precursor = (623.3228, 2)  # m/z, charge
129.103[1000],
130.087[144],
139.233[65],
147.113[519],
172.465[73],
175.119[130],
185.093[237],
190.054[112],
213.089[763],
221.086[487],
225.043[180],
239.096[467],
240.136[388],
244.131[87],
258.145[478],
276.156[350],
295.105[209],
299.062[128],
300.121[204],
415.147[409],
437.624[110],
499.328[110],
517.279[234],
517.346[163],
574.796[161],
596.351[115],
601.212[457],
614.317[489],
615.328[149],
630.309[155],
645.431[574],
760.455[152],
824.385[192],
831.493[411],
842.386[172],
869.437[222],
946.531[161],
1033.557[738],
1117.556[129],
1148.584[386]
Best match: PDSDADKLKEK
Match confidence: 99%
Modifications: none
Chemical formula: C52H88N14O21
Theoretical neutral mass: 1244.6248 Da
Precursor error: +5.0 ppm
Matched intensity: 72%
From protein: Nonsense-mediated mRNA decay factor SMG8 (SMG8, Q8ND04)
Residues: 672-682
Taxon: Homo sapiens
Ion assignments:
129.103[1000] = y1-H2O,
130.087[144] = y1-NH3,
139.233[65] = none,
147.113[519] = y1,
172.465[73] = none,
175.119[130] = none,
185.093[237] = a2,
190.054[112] = none,
213.089[763] = b2,
221.086[487] = none,
225.043[180] = none,
239.096[467] = none,
240.136[388] = none,
244.131[87] = int. DK,
258.145[478] = y2-H2O,
276.156[350] = y2,
295.105[209] = none,
299.062[128] = none,
300.121[204] = b3,
415.147[409] = b4,
437.624[110] = none,
499.328[110] = y4-H2O,
517.279[234] = y9++,
517.346[163] = none,
574.796[161] = y10++,
596.351[115] = none,
601.212[457] = b6,
614.317[489] = parent-H2O++,
615.328[149] = none,
630.309[155] = none,
645.431[574] = y5,
760.455[152] = y6,
824.385[192] = b8-H2O,
831.493[411] = y7,
842.386[172] = b8,
869.437[222] = none,
946.531[161] = y8,
1033.557[738] = y9,
1117.556[129] = none,
1148.584[386] = y10

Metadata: The sample material stems from Homo sapiens. The experiment used HCD for fragmentation.